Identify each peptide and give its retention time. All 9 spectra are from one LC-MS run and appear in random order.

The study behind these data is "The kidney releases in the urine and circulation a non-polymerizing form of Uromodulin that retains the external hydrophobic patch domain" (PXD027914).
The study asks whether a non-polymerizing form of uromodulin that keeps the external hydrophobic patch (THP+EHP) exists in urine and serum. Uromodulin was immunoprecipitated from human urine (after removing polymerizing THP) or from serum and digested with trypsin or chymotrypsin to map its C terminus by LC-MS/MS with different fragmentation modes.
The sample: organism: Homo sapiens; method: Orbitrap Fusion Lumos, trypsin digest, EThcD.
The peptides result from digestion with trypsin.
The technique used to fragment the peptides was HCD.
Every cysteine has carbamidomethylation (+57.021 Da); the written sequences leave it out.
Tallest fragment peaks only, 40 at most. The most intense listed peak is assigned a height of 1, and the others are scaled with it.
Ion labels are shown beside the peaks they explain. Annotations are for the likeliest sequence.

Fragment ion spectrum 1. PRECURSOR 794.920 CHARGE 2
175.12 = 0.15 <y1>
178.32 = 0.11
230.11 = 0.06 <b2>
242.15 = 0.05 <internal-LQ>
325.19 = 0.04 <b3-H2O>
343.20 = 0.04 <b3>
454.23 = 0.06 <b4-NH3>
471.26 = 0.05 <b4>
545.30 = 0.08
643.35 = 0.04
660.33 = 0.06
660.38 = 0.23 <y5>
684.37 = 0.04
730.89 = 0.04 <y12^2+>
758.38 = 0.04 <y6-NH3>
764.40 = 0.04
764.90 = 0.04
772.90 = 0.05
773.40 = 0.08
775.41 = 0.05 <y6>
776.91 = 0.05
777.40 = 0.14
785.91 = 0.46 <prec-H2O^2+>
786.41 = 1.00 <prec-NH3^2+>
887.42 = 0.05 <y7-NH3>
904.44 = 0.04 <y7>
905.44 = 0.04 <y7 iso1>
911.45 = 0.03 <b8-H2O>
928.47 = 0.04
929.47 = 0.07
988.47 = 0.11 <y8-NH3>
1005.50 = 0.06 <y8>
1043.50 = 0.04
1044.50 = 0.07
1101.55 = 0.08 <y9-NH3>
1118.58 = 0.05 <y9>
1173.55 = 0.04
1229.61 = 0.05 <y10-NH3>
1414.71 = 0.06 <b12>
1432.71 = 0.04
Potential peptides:
#1 QTLQLTEDSLRER 0.99
Another precursor seems to contribute: REELLTADDELQR [z=2] - y4 545.30, y5 660.33, b8 928.47, b9 1043.50
Recorded at 51.3 min

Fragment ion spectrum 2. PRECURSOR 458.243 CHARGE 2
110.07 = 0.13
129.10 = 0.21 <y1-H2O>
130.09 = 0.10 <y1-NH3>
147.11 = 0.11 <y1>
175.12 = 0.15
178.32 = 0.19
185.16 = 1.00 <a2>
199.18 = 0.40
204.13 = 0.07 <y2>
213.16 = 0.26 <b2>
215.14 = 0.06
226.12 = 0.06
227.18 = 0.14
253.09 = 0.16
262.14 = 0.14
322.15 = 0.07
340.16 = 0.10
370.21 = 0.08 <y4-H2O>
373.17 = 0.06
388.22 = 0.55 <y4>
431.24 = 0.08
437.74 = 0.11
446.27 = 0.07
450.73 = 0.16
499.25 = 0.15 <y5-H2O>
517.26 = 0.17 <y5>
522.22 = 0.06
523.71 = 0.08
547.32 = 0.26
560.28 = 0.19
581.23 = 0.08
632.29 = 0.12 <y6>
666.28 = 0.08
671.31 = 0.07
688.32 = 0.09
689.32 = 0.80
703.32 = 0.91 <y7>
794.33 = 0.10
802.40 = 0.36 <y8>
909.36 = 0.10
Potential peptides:
#1 LVADEPSGK 0.99
Recorded at 12.7 min

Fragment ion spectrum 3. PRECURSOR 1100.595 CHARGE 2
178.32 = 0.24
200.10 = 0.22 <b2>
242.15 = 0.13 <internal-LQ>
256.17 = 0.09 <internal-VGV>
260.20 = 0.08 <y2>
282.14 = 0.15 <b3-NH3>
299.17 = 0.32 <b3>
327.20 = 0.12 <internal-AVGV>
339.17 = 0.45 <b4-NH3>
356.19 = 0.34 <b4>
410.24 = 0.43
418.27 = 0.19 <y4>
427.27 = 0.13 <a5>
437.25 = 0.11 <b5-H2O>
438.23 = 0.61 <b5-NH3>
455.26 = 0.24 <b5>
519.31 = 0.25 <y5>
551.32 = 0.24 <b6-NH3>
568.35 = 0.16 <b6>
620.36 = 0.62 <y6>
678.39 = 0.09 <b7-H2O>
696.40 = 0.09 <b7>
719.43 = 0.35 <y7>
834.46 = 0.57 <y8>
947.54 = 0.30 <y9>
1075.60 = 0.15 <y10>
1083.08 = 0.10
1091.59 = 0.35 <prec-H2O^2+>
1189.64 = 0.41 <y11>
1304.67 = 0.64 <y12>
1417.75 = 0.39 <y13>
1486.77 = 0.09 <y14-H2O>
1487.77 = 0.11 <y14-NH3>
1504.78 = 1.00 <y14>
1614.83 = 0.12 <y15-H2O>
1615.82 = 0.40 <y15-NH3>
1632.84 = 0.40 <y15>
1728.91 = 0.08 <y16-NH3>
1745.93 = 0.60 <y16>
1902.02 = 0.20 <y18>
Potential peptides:
#1 QAVGVLQSLDNQIDVTTGTLK 0.99
Recorded at 128.3 min

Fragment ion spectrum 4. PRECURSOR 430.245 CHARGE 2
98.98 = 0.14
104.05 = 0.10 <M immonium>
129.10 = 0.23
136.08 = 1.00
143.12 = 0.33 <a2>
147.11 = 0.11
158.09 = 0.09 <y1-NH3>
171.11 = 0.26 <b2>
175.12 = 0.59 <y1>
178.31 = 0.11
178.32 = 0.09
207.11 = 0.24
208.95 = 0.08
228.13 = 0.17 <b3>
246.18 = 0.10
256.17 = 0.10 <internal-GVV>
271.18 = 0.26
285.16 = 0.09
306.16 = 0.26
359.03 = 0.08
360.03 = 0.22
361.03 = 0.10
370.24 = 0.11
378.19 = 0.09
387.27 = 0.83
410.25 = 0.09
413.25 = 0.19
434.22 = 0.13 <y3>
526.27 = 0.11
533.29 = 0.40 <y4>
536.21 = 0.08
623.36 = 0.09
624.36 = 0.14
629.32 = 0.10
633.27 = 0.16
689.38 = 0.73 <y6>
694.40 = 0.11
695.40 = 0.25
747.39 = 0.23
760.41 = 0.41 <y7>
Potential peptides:
#1 VAGVVMQR 0.99
Recorded at 20.4 min

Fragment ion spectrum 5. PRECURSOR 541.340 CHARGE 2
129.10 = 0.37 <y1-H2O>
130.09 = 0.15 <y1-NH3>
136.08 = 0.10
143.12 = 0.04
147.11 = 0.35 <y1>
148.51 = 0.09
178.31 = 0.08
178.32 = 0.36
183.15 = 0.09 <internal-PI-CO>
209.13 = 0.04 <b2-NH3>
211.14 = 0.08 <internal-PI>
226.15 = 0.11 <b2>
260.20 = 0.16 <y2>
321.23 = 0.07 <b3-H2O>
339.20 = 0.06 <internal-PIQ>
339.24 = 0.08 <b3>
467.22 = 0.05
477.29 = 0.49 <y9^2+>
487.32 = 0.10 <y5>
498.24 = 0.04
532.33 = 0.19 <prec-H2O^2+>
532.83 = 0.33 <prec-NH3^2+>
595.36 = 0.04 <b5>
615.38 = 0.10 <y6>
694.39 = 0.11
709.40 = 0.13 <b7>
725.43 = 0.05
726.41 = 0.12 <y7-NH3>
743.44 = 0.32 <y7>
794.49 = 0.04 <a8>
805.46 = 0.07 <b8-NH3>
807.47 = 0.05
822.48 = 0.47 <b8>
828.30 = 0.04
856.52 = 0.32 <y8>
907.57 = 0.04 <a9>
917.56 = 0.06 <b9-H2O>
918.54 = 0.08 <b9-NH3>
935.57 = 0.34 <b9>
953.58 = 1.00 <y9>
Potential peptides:
#1 KPIQQGGLLK 0.99
Recorded at 14.9 min

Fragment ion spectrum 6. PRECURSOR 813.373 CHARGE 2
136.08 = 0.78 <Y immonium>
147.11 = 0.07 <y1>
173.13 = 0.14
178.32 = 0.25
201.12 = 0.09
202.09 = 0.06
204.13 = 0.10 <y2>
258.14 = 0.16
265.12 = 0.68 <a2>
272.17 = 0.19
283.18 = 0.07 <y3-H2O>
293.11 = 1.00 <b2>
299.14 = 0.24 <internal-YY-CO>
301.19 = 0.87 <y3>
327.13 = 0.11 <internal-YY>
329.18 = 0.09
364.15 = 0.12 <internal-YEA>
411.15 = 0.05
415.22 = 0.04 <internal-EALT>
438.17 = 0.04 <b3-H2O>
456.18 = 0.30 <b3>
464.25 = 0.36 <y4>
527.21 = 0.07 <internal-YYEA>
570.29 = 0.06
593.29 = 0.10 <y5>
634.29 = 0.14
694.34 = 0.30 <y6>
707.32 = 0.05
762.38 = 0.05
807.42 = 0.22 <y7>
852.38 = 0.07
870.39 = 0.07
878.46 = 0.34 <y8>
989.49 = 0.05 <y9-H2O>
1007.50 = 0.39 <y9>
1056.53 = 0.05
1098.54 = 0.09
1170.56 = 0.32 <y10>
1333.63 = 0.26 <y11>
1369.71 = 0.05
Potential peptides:
#1 YEYYEALTEYPGK 0.99
Another precursor seems to contribute: SLGAIGTGPSAELTDHGDQSYTDLVKPEM[Oxidation]NK [z=4] - b2 201.12, b3 258.14, b4 329.18, y5 634.29, y6 762.38
Recorded at 88.9 min

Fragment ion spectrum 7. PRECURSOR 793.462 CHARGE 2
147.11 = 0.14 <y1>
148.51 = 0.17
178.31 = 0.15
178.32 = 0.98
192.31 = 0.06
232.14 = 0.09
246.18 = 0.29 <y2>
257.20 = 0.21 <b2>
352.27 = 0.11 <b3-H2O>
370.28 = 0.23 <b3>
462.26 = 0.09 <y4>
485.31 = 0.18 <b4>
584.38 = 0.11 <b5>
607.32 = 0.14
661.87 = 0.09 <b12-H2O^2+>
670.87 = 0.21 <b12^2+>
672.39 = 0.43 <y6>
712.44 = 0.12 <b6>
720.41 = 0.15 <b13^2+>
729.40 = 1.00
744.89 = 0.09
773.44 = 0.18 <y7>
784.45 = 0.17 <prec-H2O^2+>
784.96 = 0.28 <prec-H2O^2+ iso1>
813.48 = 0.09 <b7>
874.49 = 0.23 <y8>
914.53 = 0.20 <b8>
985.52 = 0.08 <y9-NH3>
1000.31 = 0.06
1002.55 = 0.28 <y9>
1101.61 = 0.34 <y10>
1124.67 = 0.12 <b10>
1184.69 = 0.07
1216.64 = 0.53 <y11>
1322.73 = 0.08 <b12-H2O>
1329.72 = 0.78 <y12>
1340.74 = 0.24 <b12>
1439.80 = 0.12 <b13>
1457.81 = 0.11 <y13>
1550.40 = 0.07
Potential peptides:
#1 KKIDVQTTPLSEVK 0.99
Recorded at 35.0 min

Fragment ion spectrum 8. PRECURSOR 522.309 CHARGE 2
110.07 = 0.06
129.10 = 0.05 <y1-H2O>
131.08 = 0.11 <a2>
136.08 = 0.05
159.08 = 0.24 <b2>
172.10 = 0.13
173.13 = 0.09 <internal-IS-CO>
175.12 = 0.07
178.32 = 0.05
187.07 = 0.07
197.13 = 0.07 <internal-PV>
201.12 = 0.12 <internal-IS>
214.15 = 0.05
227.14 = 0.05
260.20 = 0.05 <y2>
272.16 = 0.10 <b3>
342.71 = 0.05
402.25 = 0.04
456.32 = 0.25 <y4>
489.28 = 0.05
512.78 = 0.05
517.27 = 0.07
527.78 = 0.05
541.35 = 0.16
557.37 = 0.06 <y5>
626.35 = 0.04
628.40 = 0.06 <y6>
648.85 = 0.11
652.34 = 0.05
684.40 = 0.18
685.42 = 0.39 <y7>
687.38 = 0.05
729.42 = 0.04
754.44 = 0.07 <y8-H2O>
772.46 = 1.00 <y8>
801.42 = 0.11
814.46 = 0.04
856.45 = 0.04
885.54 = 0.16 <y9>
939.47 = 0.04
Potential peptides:
#1 SAISGATPVLK 0.99
Recorded at 42.4 min

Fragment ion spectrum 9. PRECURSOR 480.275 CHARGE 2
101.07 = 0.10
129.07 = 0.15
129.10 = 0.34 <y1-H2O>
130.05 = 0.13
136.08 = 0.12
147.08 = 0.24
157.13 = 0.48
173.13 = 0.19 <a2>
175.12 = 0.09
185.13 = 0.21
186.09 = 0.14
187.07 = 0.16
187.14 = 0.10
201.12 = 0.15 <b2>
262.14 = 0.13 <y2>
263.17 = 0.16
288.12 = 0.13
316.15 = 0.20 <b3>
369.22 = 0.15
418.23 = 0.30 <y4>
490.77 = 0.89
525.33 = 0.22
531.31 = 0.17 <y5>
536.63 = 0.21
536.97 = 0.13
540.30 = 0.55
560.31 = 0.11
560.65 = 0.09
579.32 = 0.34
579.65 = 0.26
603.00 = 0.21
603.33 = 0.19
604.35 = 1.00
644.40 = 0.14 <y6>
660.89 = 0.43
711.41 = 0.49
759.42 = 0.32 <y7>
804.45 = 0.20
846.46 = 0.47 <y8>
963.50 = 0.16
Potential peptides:
#1 LSDLIGVDK 0.99
Recorded at 53.4 min